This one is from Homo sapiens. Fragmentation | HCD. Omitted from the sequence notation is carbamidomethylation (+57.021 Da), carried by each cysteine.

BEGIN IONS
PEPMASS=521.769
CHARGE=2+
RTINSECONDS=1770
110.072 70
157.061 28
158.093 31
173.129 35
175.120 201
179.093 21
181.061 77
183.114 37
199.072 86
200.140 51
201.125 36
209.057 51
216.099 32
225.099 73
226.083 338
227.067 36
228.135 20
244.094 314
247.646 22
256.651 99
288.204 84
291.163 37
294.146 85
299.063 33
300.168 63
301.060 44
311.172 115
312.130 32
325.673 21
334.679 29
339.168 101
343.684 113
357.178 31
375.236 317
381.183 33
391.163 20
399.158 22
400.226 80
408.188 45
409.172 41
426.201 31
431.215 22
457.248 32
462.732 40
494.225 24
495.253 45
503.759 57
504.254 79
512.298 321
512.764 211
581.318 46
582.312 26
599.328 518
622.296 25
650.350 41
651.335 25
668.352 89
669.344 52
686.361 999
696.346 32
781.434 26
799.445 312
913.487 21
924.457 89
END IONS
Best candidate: ENLSSHSLR
Certainty: firm
Also possible: none
Modified residues: none
Elemental formula: C42H71N15O16
Theoretical neutral mass: 1041.5203 Da
Backbone bonds with an ion: 8 of 8
Taxon: Homo sapiens
Annotated peaks:
mz,ion
175.120,y1
288.204,y2
375.236,y3
512.298,y4
256.651,y4++
599.328,y5
300.168,y5++
686.361,y6
343.684,y6++
799.445,y7
400.226,y7++
913.487,y8
457.248,y8++
244.094,b2
357.178,b3
158.093,y1-NH3
247.646,y4-H2O++
581.318,y5-H2O
291.163,y5-H2O++
668.352,y6-H2O
334.679,y6-H2O++
781.434,y7-H2O
226.083,b2-H2O
227.067,b2-NH3
339.168,b3-H2O
426.201,b4-H2O
216.099,a2
512.764,precursor-H2O++
173.129,int. LS-CO
183.114,int. LS-H2O
200.140,int. NL-CO
201.125,int. LS
225.099,int. SH
228.135,int. NL
312.130,int. SSH
110.072,H immonium